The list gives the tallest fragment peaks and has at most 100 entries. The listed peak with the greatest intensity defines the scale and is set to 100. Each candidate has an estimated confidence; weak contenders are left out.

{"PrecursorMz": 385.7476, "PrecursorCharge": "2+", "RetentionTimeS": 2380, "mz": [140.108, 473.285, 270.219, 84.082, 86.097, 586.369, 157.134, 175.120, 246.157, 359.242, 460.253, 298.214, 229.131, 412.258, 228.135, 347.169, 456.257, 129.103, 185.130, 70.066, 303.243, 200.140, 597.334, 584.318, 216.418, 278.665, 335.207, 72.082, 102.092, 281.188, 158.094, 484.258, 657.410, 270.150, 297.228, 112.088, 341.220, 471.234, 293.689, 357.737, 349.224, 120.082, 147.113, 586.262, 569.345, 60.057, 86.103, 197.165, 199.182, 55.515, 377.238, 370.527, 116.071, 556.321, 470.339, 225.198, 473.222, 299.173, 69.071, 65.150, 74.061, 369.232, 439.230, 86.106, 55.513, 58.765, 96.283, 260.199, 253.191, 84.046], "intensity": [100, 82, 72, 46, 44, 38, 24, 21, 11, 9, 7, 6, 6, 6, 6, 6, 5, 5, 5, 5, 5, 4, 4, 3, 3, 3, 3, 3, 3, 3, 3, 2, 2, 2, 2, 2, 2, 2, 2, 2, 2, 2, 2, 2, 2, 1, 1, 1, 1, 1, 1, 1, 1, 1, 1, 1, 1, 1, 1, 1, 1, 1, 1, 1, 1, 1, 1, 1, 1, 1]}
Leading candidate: LAIGK[Propionyl]GR
ID confidence: probable
Molecular formula: C34H63N11O9
Calculated mass: 769.4810 Da
Share of listed intensity explained: 53%
Protein match: Cytoplasmic tRNA 2-thiolation protein 1 (CTU1, Q7Z7A3)
Residues: 315-321
Protein's organism: Homo sapiens
Measured neutral mass: 769.481 Da
Order not fixed by the main ion series: G4-G6
Identified fragments:
86.097 → Imm-L/I
112.088 → Imm-R-NH3
157.134 → a2
158.094 → y1-NH3
175.120 → y1
185.130 → b2
270.219 → a3
293.689 → y5++
298.214 → b3
299.173 → int GK[Propionyl]G
377.238 → prec-NH3++
412.258 → int IGK[Propionyl]G
456.257 → y4-NH3
473.285 → y4
569.345 → y5-NH3
586.369 → y5
657.410 → y6

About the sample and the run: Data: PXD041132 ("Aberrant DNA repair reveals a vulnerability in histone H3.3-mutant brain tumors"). This sample is of Homo sapiens origin. Total extracts run on SDS-PAGE; histone and SNAP-H3.3 bands excised, propionylated, trypsin digested, C8 StageTip cleaned; C18 nanoLC 50-min gradient, Q Exactive HF DDA top10. Experimental condition: strain: U2OS; material: cells (histone gel bands from total extract). Proteolysis: trypsin. Acquisition: HCD on Q Exactive HF.